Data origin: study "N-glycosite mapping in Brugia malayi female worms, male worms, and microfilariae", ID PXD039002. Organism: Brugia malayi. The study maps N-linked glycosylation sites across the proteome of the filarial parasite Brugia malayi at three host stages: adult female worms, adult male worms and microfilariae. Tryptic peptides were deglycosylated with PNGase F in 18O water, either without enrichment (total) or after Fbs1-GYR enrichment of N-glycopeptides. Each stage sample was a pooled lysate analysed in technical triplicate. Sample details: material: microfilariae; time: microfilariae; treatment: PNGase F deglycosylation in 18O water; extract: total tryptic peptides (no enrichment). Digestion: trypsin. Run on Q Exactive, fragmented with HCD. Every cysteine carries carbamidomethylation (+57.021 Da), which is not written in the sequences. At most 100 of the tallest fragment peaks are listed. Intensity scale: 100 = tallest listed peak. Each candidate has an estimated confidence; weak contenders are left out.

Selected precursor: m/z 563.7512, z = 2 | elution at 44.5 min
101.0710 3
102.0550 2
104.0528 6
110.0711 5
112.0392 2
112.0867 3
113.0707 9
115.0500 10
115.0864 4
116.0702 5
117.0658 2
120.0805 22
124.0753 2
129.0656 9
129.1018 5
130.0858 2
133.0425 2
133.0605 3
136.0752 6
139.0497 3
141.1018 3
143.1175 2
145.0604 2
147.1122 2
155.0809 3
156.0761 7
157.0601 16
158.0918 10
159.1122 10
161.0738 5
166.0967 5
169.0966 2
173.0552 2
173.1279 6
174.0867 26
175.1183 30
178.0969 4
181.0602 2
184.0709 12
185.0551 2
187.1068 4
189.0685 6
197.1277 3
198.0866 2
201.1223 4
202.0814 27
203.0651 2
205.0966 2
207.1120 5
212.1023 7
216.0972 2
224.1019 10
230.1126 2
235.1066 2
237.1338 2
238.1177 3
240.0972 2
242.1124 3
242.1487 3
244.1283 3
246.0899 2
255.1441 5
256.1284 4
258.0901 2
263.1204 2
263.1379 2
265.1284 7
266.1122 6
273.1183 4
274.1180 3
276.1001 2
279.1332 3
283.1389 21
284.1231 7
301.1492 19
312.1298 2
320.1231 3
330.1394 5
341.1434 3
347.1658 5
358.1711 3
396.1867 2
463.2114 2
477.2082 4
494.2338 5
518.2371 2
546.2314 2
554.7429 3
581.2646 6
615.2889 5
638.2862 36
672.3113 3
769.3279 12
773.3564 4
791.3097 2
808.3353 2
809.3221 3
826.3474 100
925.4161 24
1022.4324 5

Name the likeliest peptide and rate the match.
NSVGMGSFGDR
ID confidence: 99%

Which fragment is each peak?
{"imm M": 104.05, "imm R-NH3": 112.09, "internal GS-CO": 117.07, "imm F": 120.08, "internal GS": 145.06, "y1-NH3": 158.09, "internal SV-CO": 159.11, "internal GM-CO": 161.07, "internal SV-H2O": 169.10, "internal GD": 173.06, "a2": 174.09, "y1": 175.12, "b2-H2O": 184.07, "b2-NH3": 185.06, "internal SV": 187.11, "internal GM": 189.07, "b2": 202.08, "internal FG": 205.10, "internal SF-CO": 207.11, "internal SF": 235.11, "internal SVG": 244.13, "internal GMG": 246.09, "internal MGS-H2O": 258.09, "y2-NH3": 273.12, "internal MGS": 276.10, "b3-H2O": 283.14, "b3-NH3": 284.12, "b3": 301.15, "internal FGD": 320.12, "y3-NH3": 330.14, "b4-NH3": 341.14, "y3": 347.17, "b4": 358.17, "y9(2+)": 463.21, "y4-NH3": 477.21, "y4": 494.23, "a6": 518.24, "b6": 546.23, "p-H2O(2+)": 554.74, "y5": 581.26, "y6": 638.29, "y7": 769.33, "y8-H2O": 808.34, "y8-NH3": 809.32, "y8": 826.35, "y9": 925.42}

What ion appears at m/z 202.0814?
At m/z 202.0814: b2, corresponding to the first 2 residues (NS), charge 1+.

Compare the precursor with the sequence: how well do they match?
Calc. m/z 563.7509, error +0.5 ppm.

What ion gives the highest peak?
m/z: 826.3474 | Ion: y8 | Description: the last 8 residues (GMGSFGDR), charge 1+